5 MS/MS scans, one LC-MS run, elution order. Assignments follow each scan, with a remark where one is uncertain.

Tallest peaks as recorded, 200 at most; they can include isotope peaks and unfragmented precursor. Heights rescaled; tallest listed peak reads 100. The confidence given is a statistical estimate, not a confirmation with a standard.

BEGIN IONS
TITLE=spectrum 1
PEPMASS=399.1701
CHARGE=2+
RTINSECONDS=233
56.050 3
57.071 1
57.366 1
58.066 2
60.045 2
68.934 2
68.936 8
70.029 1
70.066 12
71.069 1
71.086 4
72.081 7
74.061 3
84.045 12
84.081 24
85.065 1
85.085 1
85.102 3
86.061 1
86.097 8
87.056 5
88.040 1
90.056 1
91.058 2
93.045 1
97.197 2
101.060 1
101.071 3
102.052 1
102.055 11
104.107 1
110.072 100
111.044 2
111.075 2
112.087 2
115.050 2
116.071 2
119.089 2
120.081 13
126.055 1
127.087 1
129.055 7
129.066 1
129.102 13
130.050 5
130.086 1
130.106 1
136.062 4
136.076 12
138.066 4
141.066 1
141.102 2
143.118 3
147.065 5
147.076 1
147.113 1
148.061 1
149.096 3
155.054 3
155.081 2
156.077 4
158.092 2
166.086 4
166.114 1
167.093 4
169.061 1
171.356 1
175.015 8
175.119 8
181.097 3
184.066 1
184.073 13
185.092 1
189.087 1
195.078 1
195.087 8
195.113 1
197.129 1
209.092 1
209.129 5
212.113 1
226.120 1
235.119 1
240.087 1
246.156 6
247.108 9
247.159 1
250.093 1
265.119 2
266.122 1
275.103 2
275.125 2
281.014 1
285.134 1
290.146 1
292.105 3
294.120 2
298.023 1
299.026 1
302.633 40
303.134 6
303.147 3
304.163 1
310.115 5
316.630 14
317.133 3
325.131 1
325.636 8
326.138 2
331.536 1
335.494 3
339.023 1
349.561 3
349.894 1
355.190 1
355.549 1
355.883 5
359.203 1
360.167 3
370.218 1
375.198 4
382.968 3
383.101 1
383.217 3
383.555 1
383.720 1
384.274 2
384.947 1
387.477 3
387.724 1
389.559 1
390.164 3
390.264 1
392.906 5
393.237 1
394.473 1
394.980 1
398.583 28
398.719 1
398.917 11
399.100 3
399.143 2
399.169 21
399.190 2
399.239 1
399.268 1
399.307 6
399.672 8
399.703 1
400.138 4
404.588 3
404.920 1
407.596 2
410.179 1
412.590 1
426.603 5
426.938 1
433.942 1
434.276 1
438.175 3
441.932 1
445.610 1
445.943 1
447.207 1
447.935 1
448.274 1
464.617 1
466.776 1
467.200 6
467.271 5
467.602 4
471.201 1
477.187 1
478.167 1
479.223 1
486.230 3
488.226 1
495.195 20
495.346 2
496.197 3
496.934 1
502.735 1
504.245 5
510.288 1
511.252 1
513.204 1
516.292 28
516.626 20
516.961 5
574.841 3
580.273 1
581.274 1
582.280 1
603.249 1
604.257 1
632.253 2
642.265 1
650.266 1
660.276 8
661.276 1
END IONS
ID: HGDQGHF
Reliability: likely
Fragment ions: y1 (166.086), y2 (303.147), y3 (360.167), y4 (488.226), y5 (603.249), y6 (660.276), b2 (195.087), b3 (310.115), b4 (438.175), b5 (495.195), b6 (632.253), b6²⁺ (316.630), y2-H2O (285.134), y4-NH3 (471.201), y6-H2O (642.265), b3-H2O (292.105), b5-H2O (477.187), b5-NH3 (478.167), a2 (167.093), a4 (410.179), a5 (467.200), a6 (604.257), p-H2O²⁺ (390.164), p²⁺ (399.169), imm. Q-NH3 (84.045), imm. D (88.040), imm. Q (101.071), imm. H (110.072), imm. F (120.081), imm. H M+1 (111.075), b6²⁺ M+1 (317.133), b5 M+1 (496.197), y6 M+1 (661.276)

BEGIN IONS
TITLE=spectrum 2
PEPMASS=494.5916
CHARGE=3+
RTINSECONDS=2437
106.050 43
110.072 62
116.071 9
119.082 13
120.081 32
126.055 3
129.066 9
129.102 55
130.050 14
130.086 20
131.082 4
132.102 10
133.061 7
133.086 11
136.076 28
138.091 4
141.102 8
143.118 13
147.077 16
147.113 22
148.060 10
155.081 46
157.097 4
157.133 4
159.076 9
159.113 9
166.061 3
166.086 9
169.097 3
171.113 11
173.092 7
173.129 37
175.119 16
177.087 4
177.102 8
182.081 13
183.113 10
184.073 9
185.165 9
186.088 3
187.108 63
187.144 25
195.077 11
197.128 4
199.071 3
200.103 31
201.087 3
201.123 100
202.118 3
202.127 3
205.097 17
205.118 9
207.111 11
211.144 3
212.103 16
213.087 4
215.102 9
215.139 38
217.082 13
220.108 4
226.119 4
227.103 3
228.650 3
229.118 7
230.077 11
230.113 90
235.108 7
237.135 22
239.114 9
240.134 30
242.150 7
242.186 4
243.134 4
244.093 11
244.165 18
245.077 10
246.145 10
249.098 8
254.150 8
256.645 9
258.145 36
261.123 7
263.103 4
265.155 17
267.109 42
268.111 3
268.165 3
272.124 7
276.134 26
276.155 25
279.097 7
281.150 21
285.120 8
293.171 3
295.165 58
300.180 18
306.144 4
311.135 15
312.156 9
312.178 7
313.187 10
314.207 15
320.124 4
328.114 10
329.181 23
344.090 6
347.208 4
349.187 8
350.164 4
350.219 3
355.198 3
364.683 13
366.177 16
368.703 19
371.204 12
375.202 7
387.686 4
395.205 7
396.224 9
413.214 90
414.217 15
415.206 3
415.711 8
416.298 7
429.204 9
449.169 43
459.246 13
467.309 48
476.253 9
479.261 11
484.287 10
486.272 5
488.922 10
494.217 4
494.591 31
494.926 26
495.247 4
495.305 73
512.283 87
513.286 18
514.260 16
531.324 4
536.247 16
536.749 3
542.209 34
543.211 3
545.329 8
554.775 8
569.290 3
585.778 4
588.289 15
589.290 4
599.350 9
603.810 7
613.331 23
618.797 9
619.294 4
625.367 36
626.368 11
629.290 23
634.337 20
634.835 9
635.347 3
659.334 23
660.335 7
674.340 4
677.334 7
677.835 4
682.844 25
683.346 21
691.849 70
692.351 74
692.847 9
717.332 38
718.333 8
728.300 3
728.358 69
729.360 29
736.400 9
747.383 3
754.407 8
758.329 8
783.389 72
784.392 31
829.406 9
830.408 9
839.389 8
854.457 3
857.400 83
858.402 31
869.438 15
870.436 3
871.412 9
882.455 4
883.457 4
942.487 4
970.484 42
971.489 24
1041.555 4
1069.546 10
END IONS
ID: VDRLEDELVHEK
Reliability: near certain
Modified residues: none
Monoisotopic mass: 1480.7522 Da
Bonds covered: 11 of 11
Protein's organism: Caenorhabditis elegans
Fragment ions: y1 (147.113), y2 (276.155), y3 (413.214), y3²⁺ (207.111), y4 (512.283), y4²⁺ (256.645), y5 (625.367), y5²⁺ (313.187), y6 (754.407), y7 (869.438), y10²⁺ (634.337), y11²⁺ (691.849), b2 (215.102), b3 (371.204), b4 (484.287), b5 (613.331), b6 (728.358), b6²⁺ (364.683), b7 (857.400), b7²⁺ (429.204), b8 (970.484), b9 (1069.546), b10²⁺ (603.810), y1-H2O (129.102), y1-NH3 (130.086), y2-H2O (258.145), y3-H2O (395.205), y6-H2O (736.400), y6-H2O²⁺ (368.703), y11-H2O²⁺ (682.844), b3-H2O²⁺ (177.102), b7-H2O (839.389), a2 (187.108), a7 (829.406), a8 (942.487), a9 (1041.555), p³⁺ (494.591), int(LVH) (350.219), int(VHE) (366.177), int(ELVH) (479.261), int(DRLE) (514.260), imm. H (110.072), y3 M+1 (414.217), p³⁺ M+1 (494.926), y4 M+1 (513.286), y5 M+1 (626.368), y10²⁺ M+1 (634.835), y11-H2O²⁺ M+1 (683.346), y11²⁺ M+1 (692.351), y11²⁺ M+2 (692.847), b6 M+1 (729.360), a7 M+1 (830.408), b7 M+1 (858.402), y7 M+1 (870.436), b8 M+1 (971.489)

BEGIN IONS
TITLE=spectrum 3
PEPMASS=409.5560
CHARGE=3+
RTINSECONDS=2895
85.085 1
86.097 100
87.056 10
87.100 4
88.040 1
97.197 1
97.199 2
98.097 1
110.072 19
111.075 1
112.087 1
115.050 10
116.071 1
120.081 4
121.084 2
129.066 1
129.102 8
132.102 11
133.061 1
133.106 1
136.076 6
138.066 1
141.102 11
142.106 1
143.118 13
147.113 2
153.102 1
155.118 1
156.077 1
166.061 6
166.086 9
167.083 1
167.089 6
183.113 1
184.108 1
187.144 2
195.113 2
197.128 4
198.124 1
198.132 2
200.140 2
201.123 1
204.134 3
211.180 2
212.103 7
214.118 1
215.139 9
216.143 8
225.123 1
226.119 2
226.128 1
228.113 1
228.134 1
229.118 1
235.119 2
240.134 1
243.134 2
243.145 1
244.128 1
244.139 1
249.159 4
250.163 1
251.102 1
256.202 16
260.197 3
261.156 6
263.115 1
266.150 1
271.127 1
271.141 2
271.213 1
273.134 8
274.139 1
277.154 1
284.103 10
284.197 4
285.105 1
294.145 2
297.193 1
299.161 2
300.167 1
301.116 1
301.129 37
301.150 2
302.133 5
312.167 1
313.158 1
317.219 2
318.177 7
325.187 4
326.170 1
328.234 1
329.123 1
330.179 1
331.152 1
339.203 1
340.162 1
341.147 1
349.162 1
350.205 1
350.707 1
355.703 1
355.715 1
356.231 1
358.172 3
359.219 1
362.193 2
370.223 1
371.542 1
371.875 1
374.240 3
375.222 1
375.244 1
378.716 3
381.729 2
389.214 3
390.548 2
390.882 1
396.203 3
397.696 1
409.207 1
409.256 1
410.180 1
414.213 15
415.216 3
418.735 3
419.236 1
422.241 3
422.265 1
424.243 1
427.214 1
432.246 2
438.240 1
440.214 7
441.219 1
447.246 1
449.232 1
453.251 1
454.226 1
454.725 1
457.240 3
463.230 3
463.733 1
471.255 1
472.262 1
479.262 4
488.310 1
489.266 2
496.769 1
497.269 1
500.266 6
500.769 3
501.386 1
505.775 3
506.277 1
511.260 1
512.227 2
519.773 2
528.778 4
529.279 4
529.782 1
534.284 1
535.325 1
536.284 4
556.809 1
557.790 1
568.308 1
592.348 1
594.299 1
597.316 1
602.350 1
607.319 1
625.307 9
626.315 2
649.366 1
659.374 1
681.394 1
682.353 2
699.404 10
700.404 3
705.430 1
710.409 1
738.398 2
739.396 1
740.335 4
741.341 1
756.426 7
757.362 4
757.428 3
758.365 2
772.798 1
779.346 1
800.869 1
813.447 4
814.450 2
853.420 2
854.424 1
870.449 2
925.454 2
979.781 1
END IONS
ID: IYHPNIDK[GG]L
Reliability: likely
Fragment ions: y1 (132.102), y2 (374.240), y3 (489.266), y4 (602.350), y6 (813.447), b2 (277.154), b3 (414.213), b5 (625.307), b5²⁺ (313.158), b6 (738.398), b7 (853.420), b7²⁺ (427.214), y2-H2O (356.231), y3-H2O (471.255), b3-H2O (396.203), a2 (249.159), a5 (597.316), int(PNI) (325.187), int(HPN) (349.162), int(PNID) (440.214), int(YHPN) (512.227), int(PNIDK[GG]) (682.353), imm. L/I (86.097), imm. N (87.056), imm. D (88.040), imm. H (110.072), imm. Y (136.076), imm. L/I M+1 (87.100), imm. H M+1 (111.075), y1 M+1 (133.106), a2 M+1 (250.163), y2 M+1 (375.244), b3 M+1 (415.216), int(PNID) M+1 (441.219), y3-H2O M+1 (472.262), b5 M+1 (626.315), b6 M+1 (739.396), y6 M+1 (814.450), b7 M+1 (854.424)

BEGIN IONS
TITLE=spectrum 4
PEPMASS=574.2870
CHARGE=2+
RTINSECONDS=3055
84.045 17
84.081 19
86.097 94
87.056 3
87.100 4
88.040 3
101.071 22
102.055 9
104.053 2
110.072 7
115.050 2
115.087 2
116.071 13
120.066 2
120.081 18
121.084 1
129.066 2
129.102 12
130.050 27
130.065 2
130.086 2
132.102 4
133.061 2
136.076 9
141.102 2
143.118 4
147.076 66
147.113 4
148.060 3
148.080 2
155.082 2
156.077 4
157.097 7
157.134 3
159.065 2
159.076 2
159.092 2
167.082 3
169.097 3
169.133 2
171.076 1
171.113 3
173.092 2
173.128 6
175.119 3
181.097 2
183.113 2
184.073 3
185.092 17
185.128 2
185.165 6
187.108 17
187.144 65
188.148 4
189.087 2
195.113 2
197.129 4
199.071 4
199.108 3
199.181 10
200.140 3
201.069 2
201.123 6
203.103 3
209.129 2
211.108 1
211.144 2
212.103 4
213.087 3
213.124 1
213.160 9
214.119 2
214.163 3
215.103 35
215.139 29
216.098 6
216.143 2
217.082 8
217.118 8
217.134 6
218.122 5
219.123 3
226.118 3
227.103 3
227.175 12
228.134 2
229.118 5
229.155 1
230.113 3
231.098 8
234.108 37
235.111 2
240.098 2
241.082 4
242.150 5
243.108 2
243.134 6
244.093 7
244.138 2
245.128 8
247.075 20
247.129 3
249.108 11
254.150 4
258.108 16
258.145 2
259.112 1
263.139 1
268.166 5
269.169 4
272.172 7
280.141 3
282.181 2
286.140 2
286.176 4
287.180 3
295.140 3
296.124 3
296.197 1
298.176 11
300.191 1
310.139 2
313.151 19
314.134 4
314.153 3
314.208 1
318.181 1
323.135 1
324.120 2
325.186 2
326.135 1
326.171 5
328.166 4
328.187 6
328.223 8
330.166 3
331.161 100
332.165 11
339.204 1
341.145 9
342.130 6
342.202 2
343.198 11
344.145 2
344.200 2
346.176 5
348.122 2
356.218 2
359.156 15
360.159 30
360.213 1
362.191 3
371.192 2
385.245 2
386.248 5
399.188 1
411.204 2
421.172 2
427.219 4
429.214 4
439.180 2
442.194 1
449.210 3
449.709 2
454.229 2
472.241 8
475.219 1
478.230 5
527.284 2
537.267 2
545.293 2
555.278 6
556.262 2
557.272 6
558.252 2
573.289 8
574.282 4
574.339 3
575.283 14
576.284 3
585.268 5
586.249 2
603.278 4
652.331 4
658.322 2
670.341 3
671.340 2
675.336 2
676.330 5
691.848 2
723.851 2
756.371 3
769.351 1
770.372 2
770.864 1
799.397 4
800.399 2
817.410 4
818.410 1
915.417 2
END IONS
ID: TIQETPFPSQ
Reliability: near certain
Modified residues: none
Monoisotopic mass: 1146.5557 Da
Bonds covered: 7 of 9
Protein's organism: Caenorhabditis elegans
Fragment ions: y1 (147.076), y2 (234.108), y3 (331.161), y4 (478.230), y6 (676.330), b2 (215.139), b3 (343.198), b4 (472.241), b6 (670.341), b7 (817.410), y1-H2O (129.066), y1-NH3 (130.050), y2-H2O (216.098), y2-NH3 (217.082), y3-H2O (313.151), y3-NH3 (314.134), y5-H2O (557.272), y5-NH3 (558.252), y6-H2O (658.322), y8-H2O (915.417), b2-H2O (197.129), b3-H2O (325.186), b3-NH3 (326.171), b4-H2O (454.229), b5-H2O (555.278), b5-NH3 (556.262), b6-H2O (652.331), b7-H2O (799.397), a2 (187.144), p²⁺ (574.282), int(PS-CO) (157.097), int(PS-H2O) (167.082), int(TP-CO) (171.113), int(TP-H2O) (181.097), int(PS) (185.092), int(TP) (199.108), int(ET-CO) (203.103), int(ET-H2O) (213.087), int(PF-CO) (217.134), int(QE-CO) (230.113), int(ET) (231.098), int(QE-H2O) (240.098), int(IQ) (242.150), int(PF) (245.128), int(QE) (258.108), int(TPF-H2O) (328.166), int(QET-H2O) (341.145), int(TPF) (346.176), int(QET) (359.156), int(IQE) (371.192), int(PFPS) (429.214), int(ETPF) (475.219), imm. E-H2O (84.045), imm. L/I (86.097), imm. Q (101.071), imm. E (102.055), imm. F (120.081), imm. L/I M+1 (87.100), imm. F M+1 (121.084), y1 M+1 (148.080), a2 M+1 (188.148), b2 M+1 (216.143), y2 M+1 (235.111), int(QE) M+1 (259.112), y3-H2O M+1 (314.153), y3 M+1 (332.165), b3 M+1 (344.200), b6 M+1 (671.340), b7-H2O M+1 (800.399), b7 M+1 (818.410)

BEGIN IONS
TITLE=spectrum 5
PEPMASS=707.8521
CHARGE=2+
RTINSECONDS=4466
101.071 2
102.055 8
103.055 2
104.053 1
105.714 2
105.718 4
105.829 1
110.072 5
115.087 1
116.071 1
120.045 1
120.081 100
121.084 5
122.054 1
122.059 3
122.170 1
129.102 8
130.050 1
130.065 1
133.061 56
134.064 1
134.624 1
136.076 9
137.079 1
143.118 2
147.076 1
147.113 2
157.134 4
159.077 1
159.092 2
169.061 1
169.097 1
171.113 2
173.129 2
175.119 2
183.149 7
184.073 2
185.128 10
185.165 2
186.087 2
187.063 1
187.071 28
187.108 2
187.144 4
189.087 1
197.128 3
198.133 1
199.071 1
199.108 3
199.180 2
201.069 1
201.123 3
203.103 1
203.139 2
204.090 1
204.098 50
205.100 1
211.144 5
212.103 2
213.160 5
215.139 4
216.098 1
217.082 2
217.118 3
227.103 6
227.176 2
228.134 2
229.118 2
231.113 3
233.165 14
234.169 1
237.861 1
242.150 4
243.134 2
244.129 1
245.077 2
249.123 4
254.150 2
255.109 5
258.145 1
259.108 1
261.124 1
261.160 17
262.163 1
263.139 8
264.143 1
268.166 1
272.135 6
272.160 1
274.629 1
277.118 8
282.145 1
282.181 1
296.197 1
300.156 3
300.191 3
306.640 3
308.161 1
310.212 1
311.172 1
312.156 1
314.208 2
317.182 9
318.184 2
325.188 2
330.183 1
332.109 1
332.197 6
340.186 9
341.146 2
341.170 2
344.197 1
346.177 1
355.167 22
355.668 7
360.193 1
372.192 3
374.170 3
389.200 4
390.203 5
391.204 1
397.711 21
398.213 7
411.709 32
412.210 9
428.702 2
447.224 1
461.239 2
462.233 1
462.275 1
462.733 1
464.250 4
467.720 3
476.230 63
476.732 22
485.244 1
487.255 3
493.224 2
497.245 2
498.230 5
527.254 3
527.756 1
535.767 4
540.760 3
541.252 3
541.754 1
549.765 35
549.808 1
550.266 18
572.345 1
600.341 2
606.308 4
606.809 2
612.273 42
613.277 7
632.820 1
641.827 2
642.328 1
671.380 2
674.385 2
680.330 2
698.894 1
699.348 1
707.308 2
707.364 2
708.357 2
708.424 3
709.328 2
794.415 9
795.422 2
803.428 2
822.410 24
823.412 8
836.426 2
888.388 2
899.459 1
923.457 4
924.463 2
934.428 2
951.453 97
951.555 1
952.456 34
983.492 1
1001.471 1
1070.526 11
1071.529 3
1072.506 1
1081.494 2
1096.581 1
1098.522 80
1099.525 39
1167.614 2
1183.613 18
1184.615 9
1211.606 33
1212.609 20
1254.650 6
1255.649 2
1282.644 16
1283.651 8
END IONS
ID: DRPENPIEFLAN
Reliability: near certain
Modified residues: none
Monoisotopic mass: 1413.6888 Da
Bonds covered: 9 of 11
Protein's organism: Caenorhabditis elegans
Fragment ions: y1 (133.061), y2 (204.098), y3 (317.182), y4 (464.250), y7 (803.428), b2 (272.135), b4 (498.230), b5 (612.273), b6²⁺ (355.167), b7 (822.410), b7²⁺ (411.709), b8 (951.453), b8²⁺ (476.230), b9 (1098.522), b9²⁺ (549.765), b10 (1211.606), b10²⁺ (606.308), b11 (1282.644), b11²⁺ (641.827), y2-H2O (186.087), y2-NH3 (187.071), y3-NH3 (300.156), y4-NH3 (447.224), y8-H2O (899.459), b2-NH3 (255.109), b8-NH3 (934.428), b8-NH3²⁺ (467.720), b9-NH3 (1081.494), b9-H2O²⁺ (540.760), b9-NH3²⁺ (541.252), b11-H2O²⁺ (632.820), a7 (794.415), a8 (923.457), a9 (1070.526), a10 (1183.613), a11 (1254.650), int(LA-CO) (157.134), int(PI-CO) (183.149), int(LA) (185.128), int(PE-CO) (199.108), int(PI) (211.144), int(NP) (212.103), int(IE-CO) (215.139), int(PE) (227.103), int(FL-CO) (233.165), int(IE) (243.134), int(EF-CO) (249.123), int(EF-H2O) (259.108), int(FL) (261.160), int(EF) (277.118), int(NPI) (325.188), int(FLA) (332.197), int(PIE) (340.186), int(PEN) (341.146), int(IEF-H2O) (372.192), int(IEF) (390.203), int(EFLA) (461.239), int(PIEF) (487.255), int(RPEN) (497.245), int(PIEFL) (600.341), int(PIEFLA) (671.380), imm. E (102.055), imm. F (120.081), imm. F M+1 (121.084), y1 M+1 (134.064), y2 M+1 (205.100), int(FL-CO) M+1 (234.169), int(FL) M+1 (262.163), y3 M+1 (318.184), b6²⁺ M+1 (355.668), int(IEF) M+1 (391.204), b7²⁺ M+1 (412.210), b8²⁺ M+1 (476.732), b9-NH3²⁺ M+1 (541.754), b9²⁺ M+1 (550.266), b10²⁺ M+1 (606.809), b5 M+1 (613.277), b11²⁺ M+1 (642.328), a7 M+1 (795.422), b7 M+1 (823.412), a8 M+1 (924.463), b8 M+1 (952.456), a9 M+1 (1071.529), b9 M+1 (1099.525), a10 M+1 (1184.615), b10 M+1 (1212.609), a11 M+1 (1255.649), b11 M+1 (1283.651)

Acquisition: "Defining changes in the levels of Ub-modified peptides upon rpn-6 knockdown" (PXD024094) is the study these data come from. In terms of species, the sample is from Caenorhabditis elegans. Sample details: material: whole worms; genotype: wild type; time: day 5 of adulthood; extract: diGly (K-ε-GG) peptide enrichment; treatment: vector RNAi (control). Digestion of the proteins employed trypsin. Recorded with HCD fragmentation (instrument: Q Exactive HF).